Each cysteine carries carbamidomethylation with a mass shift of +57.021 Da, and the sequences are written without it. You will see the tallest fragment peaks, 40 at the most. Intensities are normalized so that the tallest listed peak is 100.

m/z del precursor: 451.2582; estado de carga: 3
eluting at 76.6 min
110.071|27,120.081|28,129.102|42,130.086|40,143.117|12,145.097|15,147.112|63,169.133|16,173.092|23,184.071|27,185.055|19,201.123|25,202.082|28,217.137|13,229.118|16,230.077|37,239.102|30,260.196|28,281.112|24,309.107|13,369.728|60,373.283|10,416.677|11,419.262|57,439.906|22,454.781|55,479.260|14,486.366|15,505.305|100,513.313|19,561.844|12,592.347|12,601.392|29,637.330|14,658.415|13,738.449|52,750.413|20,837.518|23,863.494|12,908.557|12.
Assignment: NDLTAVHDILLK 0.99
Mods: none
Formula: C60H102N16O19
Precursor error: +1.5 ppm
Matched intensity: 72%
Backbone bonds with an ion: 10 of 11
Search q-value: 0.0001
Source protein: non-specific serine/threonine protein kinase (AXG93_723s1140, A0A176VD17)
Location: 347-358
Taxon: Marchantia polymorpha
Order not shown by the fragments: N1-D2
Fragment annotation: 505.305 [y9^2], 147.112 [y1], 369.728 [y6^2], 419.262 [y7^2], 454.781 [y8^2], 738.449 [y6], 129.102 [y1-H2O], 130.086 [y1-NH3], 230.077 [b2], 601.392 [y5], 202.082 [a2], 260.196 [y2], 110.071 [imm(H)], 201.123 [DL-CO internal], 173.092 [TA internal], 837.518 [y7], 229.118 [DL internal], 145.097 [TA-CO internal], 486.366 [y4], 479.260 [HDIL internal], 908.557 [y8], 561.844 [y10^2], 373.283 [y3]

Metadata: In terms of species, the sample is from Marchantia polymorpha. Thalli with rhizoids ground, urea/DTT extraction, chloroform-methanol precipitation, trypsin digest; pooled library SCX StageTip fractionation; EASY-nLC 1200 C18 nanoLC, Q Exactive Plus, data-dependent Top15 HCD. Experimental condition: run type: fraction series; material: thallus with rhizoids; pooled conditions: Tak-1, Tak-2, Mpfer-1, Mpmri-1; extract: strong cation exchange fractionation; fraction: SCX fraction 7. Proteolysis: trypsin. For these measurements the instrument was Q Exactive Plus and fragmentation was done by HCD.